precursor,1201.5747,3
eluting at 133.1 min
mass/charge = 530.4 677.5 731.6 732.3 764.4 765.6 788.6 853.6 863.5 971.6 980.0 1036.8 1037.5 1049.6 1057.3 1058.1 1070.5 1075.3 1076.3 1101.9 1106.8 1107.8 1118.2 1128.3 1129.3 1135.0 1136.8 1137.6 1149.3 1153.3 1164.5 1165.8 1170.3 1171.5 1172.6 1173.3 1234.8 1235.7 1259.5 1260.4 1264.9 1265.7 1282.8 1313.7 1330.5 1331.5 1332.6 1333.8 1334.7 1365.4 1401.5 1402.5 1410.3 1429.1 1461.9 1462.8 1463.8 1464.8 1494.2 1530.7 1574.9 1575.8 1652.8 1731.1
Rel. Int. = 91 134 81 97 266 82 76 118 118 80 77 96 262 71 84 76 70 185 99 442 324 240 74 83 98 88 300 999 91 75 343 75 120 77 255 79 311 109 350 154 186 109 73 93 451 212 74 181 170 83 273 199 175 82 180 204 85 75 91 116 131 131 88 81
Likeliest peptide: DENEEEEEAIAAAENNNGVIQVQGSVVSFLERL
ID confidence: 99%
Share of listed intensity explained: 65%
Bonds covered: 18 of 32
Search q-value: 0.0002
Source protein: Eukaryotic translation initiation factor 3 subunit C (nip1, O14164)
Species: Schizosaccharomyces pombe
Order not fixed by the main ion series: D1-E5, E6-A9, I10-A11, G18-V19, S25-V26, L30-L33
Fragment annotation:
530.4 → y4
677.5 → y5
764.4 → y6
863.5 → y7
1049.6 → y9
1106.8 → y10
1234.8 → y11
1333.8 → y12
1461.9 → y13
731.6 → y13^2
1574.9 → y14
1731.1 → y16
980.0 → y18^2
1037.5 → y19^2
1101.9 → y20^2
1136.8 → y21^2
1172.6 → y22^2
1264.9 → y24^2
1494.2 → y28^2
1075.3 → b9
1259.5 → b11
1330.5 → b12
1401.5 → b13
1530.7 → b14
1128.3 → y21-H2O^2
1057.3 → b9-H2O
765.6 → y6 iso1
1076.3 → b9 iso1
1107.8 → y10 iso1
1235.7 → y11 iso1
1260.4 → b11 iso1
1331.5 → b12 iso1
1334.7 → y12 iso1
1402.5 → b13 iso1
1462.8 → y13 iso1
1575.8 → y14 iso1

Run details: The biological source of the sample is Schizosaccharomyces pombe OY26. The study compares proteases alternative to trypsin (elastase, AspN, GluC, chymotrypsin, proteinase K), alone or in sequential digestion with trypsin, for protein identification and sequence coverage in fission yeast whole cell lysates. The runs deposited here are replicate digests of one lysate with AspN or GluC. Cleavage enzyme: Asp-N. Instrument = LTQ Orbitrap Elite; fragmentation = CID. Fragment tolerance: 0.5 m/z.